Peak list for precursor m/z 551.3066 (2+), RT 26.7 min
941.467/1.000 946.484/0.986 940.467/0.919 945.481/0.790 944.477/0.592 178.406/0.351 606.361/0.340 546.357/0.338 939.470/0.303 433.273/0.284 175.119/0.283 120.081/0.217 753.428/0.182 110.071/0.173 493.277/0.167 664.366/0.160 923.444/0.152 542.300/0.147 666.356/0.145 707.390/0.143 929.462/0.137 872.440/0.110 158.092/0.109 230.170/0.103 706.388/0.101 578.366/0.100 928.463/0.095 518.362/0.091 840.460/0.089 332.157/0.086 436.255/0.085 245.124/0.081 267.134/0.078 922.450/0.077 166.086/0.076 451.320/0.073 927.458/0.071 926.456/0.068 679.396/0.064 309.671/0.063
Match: [+304.2071]-MGIFSSR
Confidence in the match: firm, 99%
Runners-up: none found
Theoretical neutral mass: 1100.5973 Da
Mass error: +1.2 ppm
Explained intensity: 22%
Backbone bonds with an ion: 6 of 6
Protein: Dolichyl-phosphate beta-glucosyltransferase (ALG5, Q9Y673)
Neutral mass: 1100.599 Da
Residues the ladder does not order: none
Peak identities: imm. F 120.081, y1-NH3 158.092, y1 175.119, y2-NH3 245.124, y3-NH3 332.157, b1 436.255, b2 493.277, precursor-H2O^2 542.300, a3 578.366, b3 606.361, y6 666.356, b4 753.428, b5 840.460

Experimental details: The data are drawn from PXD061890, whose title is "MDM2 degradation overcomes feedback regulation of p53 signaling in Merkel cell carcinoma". Sample species: Homo sapiens. Protease for the digest: trypsin. The measurements used Orbitrap Fusion Lumos as the mass spectrometer and HCD for fragmentation.